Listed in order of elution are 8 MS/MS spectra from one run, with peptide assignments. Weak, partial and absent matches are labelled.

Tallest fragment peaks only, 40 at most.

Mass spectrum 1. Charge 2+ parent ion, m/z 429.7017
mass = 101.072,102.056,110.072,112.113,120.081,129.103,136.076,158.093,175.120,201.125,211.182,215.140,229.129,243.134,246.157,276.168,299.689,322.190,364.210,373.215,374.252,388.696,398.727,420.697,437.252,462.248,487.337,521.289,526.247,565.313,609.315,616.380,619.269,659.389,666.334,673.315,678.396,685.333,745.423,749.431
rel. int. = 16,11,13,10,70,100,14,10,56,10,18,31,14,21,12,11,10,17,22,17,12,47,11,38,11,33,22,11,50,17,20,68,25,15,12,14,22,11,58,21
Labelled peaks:
120.081,immonium F
175.120,y1
526.247,y4
420.697,p-H2O 2+
462.248,y4-CH4SO
609.315,y5-CH4SO
322.190,y2
101.072,a1
673.315,y5
666.334,y6-CH4SO
158.093,a2
Leading candidate: QGFGM[Oxidation]FR [98%]
Modified residues: oxidation on M5 | Calculated mass: 857.3854 Da | Precursor mass error: +4.0 ppm | Peptide ends: one end was not made by the enzyme | Stretches of unproven order: Q1-G2, G4-M5

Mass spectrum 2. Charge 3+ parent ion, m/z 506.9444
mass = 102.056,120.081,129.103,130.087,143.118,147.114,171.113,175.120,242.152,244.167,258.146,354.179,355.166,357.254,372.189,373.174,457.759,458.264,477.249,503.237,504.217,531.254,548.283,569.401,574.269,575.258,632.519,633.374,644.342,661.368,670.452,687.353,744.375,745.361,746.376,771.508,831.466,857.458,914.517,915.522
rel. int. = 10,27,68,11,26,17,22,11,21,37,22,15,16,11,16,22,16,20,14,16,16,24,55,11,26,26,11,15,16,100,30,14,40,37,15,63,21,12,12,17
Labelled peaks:
661.368,b6
129.103,y1-H2O
548.283,b5
745.361,y7
143.118,internal IG-CO
575.258,y5
531.254,b5-NH3
373.174,y3
171.113,internal IG
258.146,y2-H2O
831.466,b8
242.152,internal GLA
147.114,y1
355.166,y3-H2O
504.217,y4
644.342,b6-NH3
633.374,a6
477.249,b4
687.353,y13-NH3 2+
130.087,y1-NH3
102.056,immonium E
Leading candidate: KYNAAIIGLAMN[Ammonia-loss]EK [40%] / none of these [60%]

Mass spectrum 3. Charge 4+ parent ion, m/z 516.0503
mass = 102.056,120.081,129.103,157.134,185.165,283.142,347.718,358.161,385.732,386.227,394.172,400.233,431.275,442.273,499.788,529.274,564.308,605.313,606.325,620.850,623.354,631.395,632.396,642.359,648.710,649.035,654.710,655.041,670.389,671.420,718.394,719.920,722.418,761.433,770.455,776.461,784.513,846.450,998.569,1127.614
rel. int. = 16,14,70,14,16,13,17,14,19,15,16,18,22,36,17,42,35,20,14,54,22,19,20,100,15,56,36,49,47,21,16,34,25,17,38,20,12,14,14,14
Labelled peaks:
642.359,y5
620.850,y10 2+
655.041,y17 3+ M+1
670.389,y11 2+
529.274,y4
770.455,y6
654.710,y17 3+
442.273,y7 2+
564.308,y9 2+
719.920,y12 2+
722.418,b7
623.354,b6
776.461,y13 2+
385.732,y6 2+
400.233,y3
499.788,y8 2+
102.056,immonium E
998.569,y8
606.325,b6-NH3
358.161,internal LED
1127.614,y9
283.142,internal D[Dehydrated]GK
Leading candidate: VQD[Dehydrated]GKIVVLEDLKLEQPR [85%] / none of these [15%]
Modified residues: dehydration on D3 | Calculated mass: 2060.1630 Da | Precursor mass error: +4.4 ppm | Stretches of unproven order: Q2-K5, Q16-R18

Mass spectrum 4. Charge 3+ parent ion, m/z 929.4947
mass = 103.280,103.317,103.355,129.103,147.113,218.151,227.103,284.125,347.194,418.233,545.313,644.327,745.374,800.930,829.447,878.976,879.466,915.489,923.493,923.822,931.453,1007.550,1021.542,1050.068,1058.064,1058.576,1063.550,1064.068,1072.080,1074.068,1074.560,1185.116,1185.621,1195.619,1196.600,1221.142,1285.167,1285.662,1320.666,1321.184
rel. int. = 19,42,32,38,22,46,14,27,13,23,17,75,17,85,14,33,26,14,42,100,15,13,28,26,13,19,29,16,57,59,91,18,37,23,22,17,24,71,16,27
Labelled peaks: no assignments
Leading candidate: none found

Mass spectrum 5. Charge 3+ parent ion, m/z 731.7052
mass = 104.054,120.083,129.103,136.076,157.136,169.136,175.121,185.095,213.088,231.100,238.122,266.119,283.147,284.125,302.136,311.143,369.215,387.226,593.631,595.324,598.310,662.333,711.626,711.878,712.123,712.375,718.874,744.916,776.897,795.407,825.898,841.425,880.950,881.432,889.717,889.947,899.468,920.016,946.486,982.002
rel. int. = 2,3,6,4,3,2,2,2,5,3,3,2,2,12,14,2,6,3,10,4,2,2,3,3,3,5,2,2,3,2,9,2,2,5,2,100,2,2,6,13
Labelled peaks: no assignments
Leading candidate: unassigned

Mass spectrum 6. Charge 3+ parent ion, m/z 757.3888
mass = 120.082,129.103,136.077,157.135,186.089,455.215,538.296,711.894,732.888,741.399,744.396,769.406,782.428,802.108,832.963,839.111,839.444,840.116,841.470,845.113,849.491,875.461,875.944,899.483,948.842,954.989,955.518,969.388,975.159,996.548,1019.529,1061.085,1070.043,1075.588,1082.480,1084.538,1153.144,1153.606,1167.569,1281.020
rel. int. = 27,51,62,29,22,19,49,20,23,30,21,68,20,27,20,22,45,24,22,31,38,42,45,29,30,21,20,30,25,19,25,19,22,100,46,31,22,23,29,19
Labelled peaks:
1075.588,y9
136.077,immonium Y
538.296,y9 2+
1082.480,b9
849.491,y7
969.388,b8
1019.529,y17 2+
1070.043,y18 2+
954.989,y16 2+
832.963,y14 2+
Leading candidate: MTEDELVEIIPEYDALIVR with a sodium ion in place of a proton (+21.982 Da) (unlocalised) [40%] / none of these [60%]

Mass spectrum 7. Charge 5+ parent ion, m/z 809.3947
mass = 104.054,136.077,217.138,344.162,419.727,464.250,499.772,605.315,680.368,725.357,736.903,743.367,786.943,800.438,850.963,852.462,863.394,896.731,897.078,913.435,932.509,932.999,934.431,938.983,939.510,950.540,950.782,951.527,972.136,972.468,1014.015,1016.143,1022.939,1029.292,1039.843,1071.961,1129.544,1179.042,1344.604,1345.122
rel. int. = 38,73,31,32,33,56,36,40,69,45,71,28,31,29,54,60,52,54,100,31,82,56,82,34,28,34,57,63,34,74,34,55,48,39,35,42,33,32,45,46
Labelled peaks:
934.431,y26 3+
972.468,y27 3+ M+1
896.731,y25 3+
725.357,b8-H2O
1344.604,y25 2+
1071.961,y20 2+
104.054,immonium M
972.136,y27 3+
1129.544,b12
1179.042,y22 2+
344.162,y3
743.367,b8
Leading candidate: SALQNAASIAAMILTTETLVAEKPEKEKDTGMGGGM[Oxidation]PPM + a potassium ion in place of a proton (+37.956 Da) (site open) [20%] / SALQNAASIAAMILTTETLVAEKPEKEKDTGM[Oxidation]GGGMPPM and a potassium ion in place of a proton (+37.956 Da), position not fixed by the fragments [15%] / none of these [65%]
These differ only in where the modification sits.

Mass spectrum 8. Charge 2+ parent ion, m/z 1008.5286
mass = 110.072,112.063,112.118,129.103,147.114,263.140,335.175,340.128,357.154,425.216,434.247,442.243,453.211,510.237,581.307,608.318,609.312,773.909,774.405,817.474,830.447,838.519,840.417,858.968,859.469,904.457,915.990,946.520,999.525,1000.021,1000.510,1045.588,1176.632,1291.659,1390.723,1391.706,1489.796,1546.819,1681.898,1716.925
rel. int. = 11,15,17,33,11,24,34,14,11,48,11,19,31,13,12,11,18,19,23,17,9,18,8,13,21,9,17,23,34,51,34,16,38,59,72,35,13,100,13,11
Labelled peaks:
1546.819,y14
1390.723,y12
1291.659,y11
1000.021,p-NH3 2+
1176.632,y10
335.175,y3
999.525,p-H2O 2+
129.103,y1-H2O
453.211,b6-NH3
946.520,y8
774.405,y14 2+ M+1
859.469,y16 2+ M+1
773.909,y14 2+
817.474,y7
915.990,y17 2+
1045.588,y9
340.128,b5-NH3
1681.898,b17
1489.796,y13
510.237,b7-NH3
858.968,y16 2+
608.318,b8-H2O
434.247,y4
147.114,y1
357.154,b5
1716.925,y16
830.447,y15 2+
840.417,b10
Leading candidate: GGANGIGVVDMVENRLVGMK [99%]
Modified residues: none | Calculated mass: 2015.0292 Da | Precursor mass error: +6.7 ppm | Peptide ends: one end was not made by the enzyme | Stretches of unproven order: G1-A3, N14-L16, G18-M19

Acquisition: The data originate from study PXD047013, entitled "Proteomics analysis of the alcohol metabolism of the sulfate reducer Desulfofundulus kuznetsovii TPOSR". The sample was sourced from Desulfofundulus sp. TPOSR. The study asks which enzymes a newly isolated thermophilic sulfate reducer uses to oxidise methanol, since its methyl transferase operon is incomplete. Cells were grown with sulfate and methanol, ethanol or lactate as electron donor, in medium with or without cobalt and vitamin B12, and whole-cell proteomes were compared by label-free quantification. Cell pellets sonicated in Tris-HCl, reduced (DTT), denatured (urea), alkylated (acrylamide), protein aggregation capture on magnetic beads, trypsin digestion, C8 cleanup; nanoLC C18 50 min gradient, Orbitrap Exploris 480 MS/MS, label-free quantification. Conditions of this sample: strain: TPOSR (DSM 110707); genome: GCF_011393055.1; material: cells; treatment: lactate (20 mM) as electron donor; time: mid-exponential phase. Digestion of the proteins employed trypsin. Acquisition details: instrument Orbitrap Exploris 480, fragmentation HCD.